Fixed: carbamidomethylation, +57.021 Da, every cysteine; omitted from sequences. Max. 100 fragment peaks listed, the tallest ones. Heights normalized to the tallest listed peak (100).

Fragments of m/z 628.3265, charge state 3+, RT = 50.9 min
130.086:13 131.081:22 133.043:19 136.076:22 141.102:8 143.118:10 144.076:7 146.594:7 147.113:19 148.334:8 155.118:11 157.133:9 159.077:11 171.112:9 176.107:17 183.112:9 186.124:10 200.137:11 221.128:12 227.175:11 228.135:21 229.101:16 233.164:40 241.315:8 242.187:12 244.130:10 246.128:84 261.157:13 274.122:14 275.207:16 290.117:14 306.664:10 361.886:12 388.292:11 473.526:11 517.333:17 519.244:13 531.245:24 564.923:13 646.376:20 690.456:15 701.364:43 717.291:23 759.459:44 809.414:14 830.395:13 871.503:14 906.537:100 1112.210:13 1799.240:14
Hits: {"CLQEADFIFIEELKK": "99%"}
PTMs: only the fixed ones | Calculated mass: 1881.9546 Da | Intensity explained: 50% | Bond coverage: 9 of 14 | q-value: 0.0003 | Stretches of unproven order: C1-L2, Q3-D6, F7-I8
Ion assignments:
m/z 130.086: y1-NH3
m/z 133.043: a1
m/z 147.113: y1
m/z 233.164: internal-FI-CO
m/z 242.187: internal-LK
m/z 246.128: a2
m/z 261.157: internal-FI
m/z 274.122: b2
m/z 275.207: y2
m/z 388.292: y3
m/z 517.333: y4
m/z 519.244: internal-FIEE
m/z 646.376: y5
m/z 717.291: b6
m/z 759.459: y6
m/z 906.537: y7

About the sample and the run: The proteins underwent trypsin digestion.